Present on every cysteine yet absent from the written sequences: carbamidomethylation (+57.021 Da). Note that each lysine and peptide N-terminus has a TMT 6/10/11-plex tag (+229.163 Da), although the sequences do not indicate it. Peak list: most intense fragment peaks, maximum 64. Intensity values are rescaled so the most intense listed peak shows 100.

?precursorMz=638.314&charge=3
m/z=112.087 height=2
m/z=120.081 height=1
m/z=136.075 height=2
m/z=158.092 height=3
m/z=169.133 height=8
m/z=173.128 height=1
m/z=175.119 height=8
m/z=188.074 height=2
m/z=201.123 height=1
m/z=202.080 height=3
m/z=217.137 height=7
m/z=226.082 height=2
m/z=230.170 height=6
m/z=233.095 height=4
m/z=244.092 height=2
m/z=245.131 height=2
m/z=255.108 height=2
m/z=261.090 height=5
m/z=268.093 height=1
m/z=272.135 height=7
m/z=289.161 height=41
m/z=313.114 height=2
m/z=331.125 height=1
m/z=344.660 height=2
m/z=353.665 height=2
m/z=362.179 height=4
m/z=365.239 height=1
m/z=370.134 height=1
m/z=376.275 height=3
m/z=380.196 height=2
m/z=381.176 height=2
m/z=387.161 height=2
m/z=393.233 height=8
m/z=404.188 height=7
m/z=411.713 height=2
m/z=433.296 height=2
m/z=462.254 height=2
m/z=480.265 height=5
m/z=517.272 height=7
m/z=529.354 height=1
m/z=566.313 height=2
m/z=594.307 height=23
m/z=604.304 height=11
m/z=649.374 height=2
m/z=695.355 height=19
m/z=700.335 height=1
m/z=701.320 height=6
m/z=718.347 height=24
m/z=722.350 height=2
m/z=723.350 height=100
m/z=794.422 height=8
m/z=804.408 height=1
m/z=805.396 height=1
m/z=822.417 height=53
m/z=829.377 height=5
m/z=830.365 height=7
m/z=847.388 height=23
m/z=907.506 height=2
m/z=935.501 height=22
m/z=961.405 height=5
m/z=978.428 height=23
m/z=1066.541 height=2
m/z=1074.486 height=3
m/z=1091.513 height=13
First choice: YSNEVLMENSLDNR
Posterior probability: 99%
Other contenders: none
Chemical formula: C77[13C]4H130N21[15N]O29S; Monoisotopic mass: 1911.9199 Da; Intensity explained: 93%; Measured neutral mass: 1911.920 Da
Assigned peaks: imm R-NH3 (112.087), imm Y (136.075), y1-NH3 (158.092), SL-CO internal (173.128), y1 (175.119), SL internal (201.123), SN internal (202.080), LM-CO internal (217.137), NE-H2O internal (226.082), cleaved tag (230.170), ME-CO internal (233.095), NE internal (244.092), LM internal (245.131), ME internal (261.090), y2-NH3 (272.135), y2 (289.161), SNE-H2O internal (313.114), SNE internal (331.125), a1 (365.239), y3-NH3 (387.161), b1 (393.233), y3 (404.188), b2-H2O (462.254), b2 (480.265), y4 (517.272), a3 (566.313), b3 (594.307), y5 (604.304), a4 (695.355), y6-H2O (700.335), y6-NH3 (701.320), y6 (718.347), b4 (723.350), a5 (794.422), b5-H2O (804.408), b5-NH3 (805.396), b5 (822.417), y7-H2O (829.377), y7-NH3 (830.365), y7 (847.388), a6 (907.506), b6 (935.501), y8-NH3 (961.405), y8 (978.428), b7 (1066.541), y9-NH3 (1074.486), y9 (1091.513)

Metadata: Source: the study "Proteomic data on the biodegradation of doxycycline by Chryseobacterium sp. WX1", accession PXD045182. In terms of species, the sample is from Chryseobacterium sp. P567. Recorded for this sample: strain: WX1; material: cells; time: 24 h; medium: doxycycline degradation medium. The protease used was trypsin. Data were collected with HCD fragmentation on Orbitrap Exploris 480.